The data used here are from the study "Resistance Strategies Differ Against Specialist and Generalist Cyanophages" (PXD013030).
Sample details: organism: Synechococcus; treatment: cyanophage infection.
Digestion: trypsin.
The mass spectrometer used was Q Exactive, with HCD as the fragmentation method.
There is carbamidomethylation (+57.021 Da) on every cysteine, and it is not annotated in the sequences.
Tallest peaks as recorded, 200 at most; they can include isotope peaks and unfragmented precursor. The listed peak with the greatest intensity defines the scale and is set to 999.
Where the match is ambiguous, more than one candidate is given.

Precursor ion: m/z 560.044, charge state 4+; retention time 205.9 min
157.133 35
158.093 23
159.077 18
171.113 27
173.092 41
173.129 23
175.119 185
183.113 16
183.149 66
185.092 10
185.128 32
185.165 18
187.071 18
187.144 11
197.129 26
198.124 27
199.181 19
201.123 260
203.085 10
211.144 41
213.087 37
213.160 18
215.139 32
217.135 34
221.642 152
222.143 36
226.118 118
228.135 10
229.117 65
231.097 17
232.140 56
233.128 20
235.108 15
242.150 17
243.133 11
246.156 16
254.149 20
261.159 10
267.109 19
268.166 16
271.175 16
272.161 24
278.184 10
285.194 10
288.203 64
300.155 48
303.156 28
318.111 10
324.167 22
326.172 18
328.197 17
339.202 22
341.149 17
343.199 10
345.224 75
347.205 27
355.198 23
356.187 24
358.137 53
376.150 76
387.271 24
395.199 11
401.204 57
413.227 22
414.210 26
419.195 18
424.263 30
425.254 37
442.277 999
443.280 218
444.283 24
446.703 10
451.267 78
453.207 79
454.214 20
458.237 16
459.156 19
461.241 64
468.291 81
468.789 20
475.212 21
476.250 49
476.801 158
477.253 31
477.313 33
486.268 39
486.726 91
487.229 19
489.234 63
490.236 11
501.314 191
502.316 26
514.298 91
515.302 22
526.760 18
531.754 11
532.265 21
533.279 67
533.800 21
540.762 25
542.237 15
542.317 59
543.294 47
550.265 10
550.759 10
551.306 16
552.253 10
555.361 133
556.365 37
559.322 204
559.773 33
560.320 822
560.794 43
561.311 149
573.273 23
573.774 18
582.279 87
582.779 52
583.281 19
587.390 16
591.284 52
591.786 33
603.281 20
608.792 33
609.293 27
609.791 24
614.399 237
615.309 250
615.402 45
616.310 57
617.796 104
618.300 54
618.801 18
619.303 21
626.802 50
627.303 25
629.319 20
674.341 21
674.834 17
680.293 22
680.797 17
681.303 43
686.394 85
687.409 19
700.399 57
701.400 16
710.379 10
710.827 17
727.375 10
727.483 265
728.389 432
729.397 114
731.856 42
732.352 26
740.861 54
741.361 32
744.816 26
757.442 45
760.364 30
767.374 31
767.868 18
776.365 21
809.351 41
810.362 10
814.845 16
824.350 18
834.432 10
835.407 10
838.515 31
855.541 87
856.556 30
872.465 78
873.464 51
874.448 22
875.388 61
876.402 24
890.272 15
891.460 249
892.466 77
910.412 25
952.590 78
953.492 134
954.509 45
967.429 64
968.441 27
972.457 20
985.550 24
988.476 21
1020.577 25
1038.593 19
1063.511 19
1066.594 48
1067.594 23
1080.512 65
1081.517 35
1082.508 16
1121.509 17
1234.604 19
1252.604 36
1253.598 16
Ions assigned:
175.119 → y1
232.140 → y2
345.224 → y3
442.277 → y4
221.642 → y4++
555.361 → y5
278.184 → y5++
686.394 → y6
757.442 → y7
872.465 → y8
985.550 → y9
324.167 → b3
453.207 → b4
550.265 → b5
681.303 → b6
910.412 → b8
967.429 → b9
1080.512 → b10
540.762 → b10++
591.284 → b11++
1252.604 → b12
626.802 → b12++
740.861 → b14++
158.093 → y1-NH3
328.197 → y3-NH3
424.263 → y4-H2O
425.254 → y4-NH3
446.703 → b8-H2O++
475.212 → b9-H2O++
531.754 → b10-H2O++
582.279 → b11-H2O++
617.796 → b12-H2O++
674.341 → b13-H2O++
674.834 → b13-NH3++
731.856 → b14-H2O++
767.374 → b15-H2O++
254.149 → internal-TGI-H2O
268.166 → internal-PIG
272.161 → internal-TGI
300.155 → internal-AID
318.111 → internal-DAM
343.199 → internal-GITA
401.204 → internal-TAID
222.143 → y4++ iso1
443.280 → y4 iso1
444.283 → y4 iso2
454.214 → b4 iso1
556.365 → y5 iso1
582.779 → b11-H2O++ iso1
583.281 → b11-H2O++ iso2
591.786 → b11++ iso1
618.300 → b12-H2O++ iso1
618.801 → b12-H2O++ iso2
619.303 → b12-H2O++ iso3
627.303 → b12++ iso1
732.352 → b14-H2O++ iso1
741.361 → b14++ iso1
873.464 → y8 iso1
968.441 → b9 iso1
1081.517 → b10 iso1
1253.598 → b12 iso1
Best candidate: SVHEPMQTGITAIDAMIPIGR
Assignment confidence: very strong
Elemental formula: C96H161N27O30S2 | Calculated monoisotopic mass: 2236.1344 Da | Cleavages seen: 17 of 20 | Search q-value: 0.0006